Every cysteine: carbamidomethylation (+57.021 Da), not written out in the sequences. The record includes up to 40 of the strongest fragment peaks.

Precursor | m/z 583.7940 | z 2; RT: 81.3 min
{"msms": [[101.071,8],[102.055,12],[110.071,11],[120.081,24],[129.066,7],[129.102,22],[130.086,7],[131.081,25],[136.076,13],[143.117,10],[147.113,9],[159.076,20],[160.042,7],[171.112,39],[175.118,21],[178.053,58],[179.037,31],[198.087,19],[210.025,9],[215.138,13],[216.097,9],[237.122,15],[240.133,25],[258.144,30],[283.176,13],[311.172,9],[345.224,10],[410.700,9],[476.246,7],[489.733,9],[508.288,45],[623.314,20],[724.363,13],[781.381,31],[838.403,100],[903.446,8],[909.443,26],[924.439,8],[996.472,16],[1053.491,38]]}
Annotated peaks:
mz,ion
175.118,y1
345.224,y3
508.288,y4
623.314,y5
724.363,y6
781.381,y7
838.403,y8
909.443,y9
996.472,y10
1053.491,y11
171.112,b2
258.144,b3
410.700,y8-H2O^2+
489.733,y10-H2O^2+
240.133,b3-H2O
311.172,b4-H2O
143.117,a2
101.071,int. AG-CO
129.066,int. AG
131.081,int. SA-CO
159.076,int. SA
198.087,int. GSA-H2O
216.097,int. GSA
136.076,Y immonium
Proposed sequence: LGSAGGTDYGLR
Estimated confidence: near certain, 99%
Runners-up: none found
Modifications: none
Theoretical neutral mass: 1165.5728 Da
Mass error: +0.6 ppm
Backbone bonds with an ion: 10 of 11
Protein match: Protein unc-45 homolog B (UNC45B, Q8IWX7)
Protein positions: 489-500
Species: Homo sapiens
Residues whose order the peaks leave open: G10-L11

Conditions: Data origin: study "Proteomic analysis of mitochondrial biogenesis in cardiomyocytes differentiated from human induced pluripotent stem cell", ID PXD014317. Species in the dataset: Homo sapiens and Mus musculus. The sample: material: iPSC-derived cardiomyocytes; time: day 105 of differentiation; extract: mitochondria-enriched protein extract. Enzymatic digestion was performed using trypsin. The measurements were made on Q Exactive.